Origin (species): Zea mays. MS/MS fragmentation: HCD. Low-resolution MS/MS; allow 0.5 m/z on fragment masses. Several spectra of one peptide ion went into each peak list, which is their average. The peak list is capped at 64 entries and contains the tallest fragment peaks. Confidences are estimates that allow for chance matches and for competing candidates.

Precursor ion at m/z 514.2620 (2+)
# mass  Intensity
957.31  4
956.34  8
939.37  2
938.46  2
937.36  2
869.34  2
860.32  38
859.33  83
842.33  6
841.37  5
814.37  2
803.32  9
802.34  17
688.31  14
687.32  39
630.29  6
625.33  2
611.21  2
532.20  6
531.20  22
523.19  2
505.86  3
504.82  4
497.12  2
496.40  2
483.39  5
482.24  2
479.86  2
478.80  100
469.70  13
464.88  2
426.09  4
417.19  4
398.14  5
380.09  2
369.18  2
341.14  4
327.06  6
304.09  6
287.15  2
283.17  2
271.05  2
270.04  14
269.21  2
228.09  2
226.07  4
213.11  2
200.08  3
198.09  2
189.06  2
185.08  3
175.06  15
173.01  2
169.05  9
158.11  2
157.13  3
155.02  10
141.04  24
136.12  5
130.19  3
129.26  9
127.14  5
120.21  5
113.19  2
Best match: APGDGVNLER (firm, 99%)
PTMs: none
Theoretical neutral mass: 1026.5094 Da
Stretches of unproven order: none
Matched peaks:
mz,ion
175.06,y1+
304.09,y2+
417.19,y3+
531.20,y4+
630.29,y5+
687.32,y6+
802.34,y7+
859.33,y8+
956.34,y9+
478.80,y9++
169.05,b2+
226.07,b3+
341.14,b4+
398.14,b5+
497.12,b6+
611.21,b7+
157.13,y1-H2O+
287.15,y2-NH3+
841.37,y8-H2O+
842.33,y8-NH3+
938.46,y9-H2O+
469.70,y9-H2O++
380.09,b5-H2O+
141.04,a2+
198.09,a3+
532.20,y4+ M+1
688.31,y6+ M+1
803.32,y7+ M+1
860.32,y8+ M+1
957.31,y9+ M+1